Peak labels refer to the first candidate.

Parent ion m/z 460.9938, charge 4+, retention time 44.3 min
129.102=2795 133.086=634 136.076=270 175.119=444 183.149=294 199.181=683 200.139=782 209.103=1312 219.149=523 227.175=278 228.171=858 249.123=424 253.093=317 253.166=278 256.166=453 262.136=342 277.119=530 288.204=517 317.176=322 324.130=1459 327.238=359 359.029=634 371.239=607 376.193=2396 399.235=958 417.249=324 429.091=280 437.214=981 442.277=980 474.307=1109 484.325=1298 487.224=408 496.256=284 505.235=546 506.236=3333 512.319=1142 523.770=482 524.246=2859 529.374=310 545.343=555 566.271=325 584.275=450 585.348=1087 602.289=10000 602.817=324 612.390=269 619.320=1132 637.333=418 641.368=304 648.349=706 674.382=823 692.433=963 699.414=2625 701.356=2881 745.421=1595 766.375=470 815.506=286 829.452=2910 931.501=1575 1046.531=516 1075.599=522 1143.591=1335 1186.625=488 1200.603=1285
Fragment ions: y1 175.119; y4 376.193; y5 505.235; y6 602.289; y7 701.356; y8 829.452; y10 1075.599; y11 2+ 602.817; b2 209.103; b3 324.130; b4 437.214; b5 524.246; b6 637.333; b7 766.375; y5-H2O 487.224; y6-H2O 584.275; y11-H2O 1186.625; b5-H2O 506.236; b6-H2O 619.320; VK internal 228.171; EF-CO internal 249.123; HD internal 253.093; EF internal 277.119; VKV internal 327.238; FVKV internal 474.307
Peptide candidates:
1. AHDLSIEFVKVPEGSGR - confident, 99%
Elemental formula: C81H129N23O26 | Mass error: -1.0 ppm | Bonds covered: 12 of 16 | Protein's organism: Candida albicans | Stretches of unproven order: A1-H2, F8-V9, G14-G16

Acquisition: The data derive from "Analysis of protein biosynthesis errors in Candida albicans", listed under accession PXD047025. The material is from Candida albicans. Recorded for this sample: strain: T0; genotype: wild type; material: cells; medium: YPD; time: exponential phase (OD 1.0-1.5). The protein sample was treated with trypsin for digestion. The measurements were made on Q Exactive.